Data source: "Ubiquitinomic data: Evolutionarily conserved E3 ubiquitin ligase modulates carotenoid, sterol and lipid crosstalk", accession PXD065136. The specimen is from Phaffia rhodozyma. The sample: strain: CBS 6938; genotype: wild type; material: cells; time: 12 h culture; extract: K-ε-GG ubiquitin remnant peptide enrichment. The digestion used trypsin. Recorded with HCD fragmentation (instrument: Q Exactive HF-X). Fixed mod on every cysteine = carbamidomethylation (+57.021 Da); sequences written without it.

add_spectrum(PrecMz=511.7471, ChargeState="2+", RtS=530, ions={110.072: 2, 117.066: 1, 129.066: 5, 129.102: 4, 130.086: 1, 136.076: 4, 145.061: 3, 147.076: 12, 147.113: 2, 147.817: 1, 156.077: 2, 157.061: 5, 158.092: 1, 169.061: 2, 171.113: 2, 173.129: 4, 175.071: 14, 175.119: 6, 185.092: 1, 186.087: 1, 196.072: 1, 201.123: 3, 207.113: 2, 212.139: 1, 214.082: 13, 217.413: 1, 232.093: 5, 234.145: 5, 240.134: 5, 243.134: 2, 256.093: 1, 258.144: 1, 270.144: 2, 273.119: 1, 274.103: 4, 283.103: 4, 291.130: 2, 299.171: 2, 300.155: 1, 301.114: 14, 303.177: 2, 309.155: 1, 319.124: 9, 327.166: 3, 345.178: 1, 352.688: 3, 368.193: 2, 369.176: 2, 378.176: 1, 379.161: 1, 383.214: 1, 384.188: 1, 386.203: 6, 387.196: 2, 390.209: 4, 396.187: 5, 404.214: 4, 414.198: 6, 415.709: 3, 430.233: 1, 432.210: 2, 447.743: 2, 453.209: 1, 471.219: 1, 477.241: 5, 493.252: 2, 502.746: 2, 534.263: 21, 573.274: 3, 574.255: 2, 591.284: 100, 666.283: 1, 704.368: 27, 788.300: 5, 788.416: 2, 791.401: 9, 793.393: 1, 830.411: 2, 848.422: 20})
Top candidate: SSGSLGGSSGAR [0.99]
Modified residues: none; Calculated monoisotopic mass: 1021.4789 Da; Precursor mass error: +0.8 ppm; Share of listed intensity explained: 80%; Bond coverage: 9 of 11; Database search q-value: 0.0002; Protein match: Microtubule-binding protein involved in cell cycle control (A0A0F7SQP9); Position in protein: 136-147; Organism: Phaffia rhodozyma; Neutral mass: 1021.480 Da
Explained peaks:
| m/z | ion |
|---|---|
| 117.066 | int SG-CO |
| 129.066 | int GA |
| 145.061 | int SG |
| 147.076 | a2 |
| 157.061 | b2-H2O |
| 158.092 | y1-NH3 |
| 171.113 | int LG |
| 173.129 | int SL-CO |
| 175.071 | b2 |
| 175.119 | y1 |
| 201.123 | int SL |
| 214.082 | b3-H2O |
| 232.093 | b3 |
| 240.134 | int GSL-H2O |
| 258.144 | int GSL |
| 291.130 | a4 |
| 301.114 | b4-H2O |
| 303.177 | y3 |
| 319.124 | b4 |
| 345.178 | int SGSL |
| 352.688 | y8 2+ |
| 387.196 | y9-H2O 2+ |
| 390.209 | y4 |
| 404.214 | a5 |
| 414.198 | b5-H2O |
| 415.709 | y10-H2O 2+ |
| 432.210 | b5 |
| 471.219 | b6-H2O |
| 477.241 | y5 |
| 502.746 | precursor-H2O 2+ |
| 534.263 | y6 |
| 573.274 | y7-H2O |
| 574.255 | y7-NH3 |
| 591.284 | y7 |
| 704.368 | y8 |
| 791.401 | y9 |
| 830.411 | y10-H2O |
| 848.422 | y10 |